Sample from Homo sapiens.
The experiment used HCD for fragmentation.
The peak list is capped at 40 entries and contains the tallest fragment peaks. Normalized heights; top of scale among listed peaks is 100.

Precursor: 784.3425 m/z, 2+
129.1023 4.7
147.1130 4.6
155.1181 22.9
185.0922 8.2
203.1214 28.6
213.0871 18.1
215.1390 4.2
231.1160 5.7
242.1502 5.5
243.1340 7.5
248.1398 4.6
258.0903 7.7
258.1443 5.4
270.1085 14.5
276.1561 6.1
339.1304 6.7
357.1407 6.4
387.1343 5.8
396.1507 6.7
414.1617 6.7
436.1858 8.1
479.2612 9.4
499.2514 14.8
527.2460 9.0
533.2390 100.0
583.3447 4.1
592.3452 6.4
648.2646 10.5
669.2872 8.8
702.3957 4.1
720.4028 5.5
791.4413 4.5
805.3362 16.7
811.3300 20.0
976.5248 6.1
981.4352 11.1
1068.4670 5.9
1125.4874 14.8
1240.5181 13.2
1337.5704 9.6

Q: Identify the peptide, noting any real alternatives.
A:
  VMPDGSGIYDPC(+57.02)EK (99%)

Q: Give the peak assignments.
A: 533.2390 (y_4); 203.1214 (a_2); 811.3300 (y_6); 213.0871 (int PD); 1125.4874 (y_10); 270.1085 (int PDG); 1240.5181 (y_11); 981.4352 (y_8); 648.2646 (y_5); 1337.5704 (y_12); 527.2460 (int PDGSGI); 669.2872 (y_12(2+)); 185.0922 (int PD-CO); 436.1858 (y_3); 258.0903 (int PC(+57.02)); 414.1617 (int PDGSG); 357.1407 (int PDGS); 276.1561 (y_2); 1068.4670 (y_9); 387.1343 (int PC(+57.02)E); 231.1160 (b_2); 258.1443 (y_2-H2O); 129.1023 (y_1-H2O); 147.1130 (y_1)

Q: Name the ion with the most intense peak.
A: That's y_4 at m/z 533.2390, in other words the last 4 residues (PCEK), charge 1+.

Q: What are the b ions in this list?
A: b2.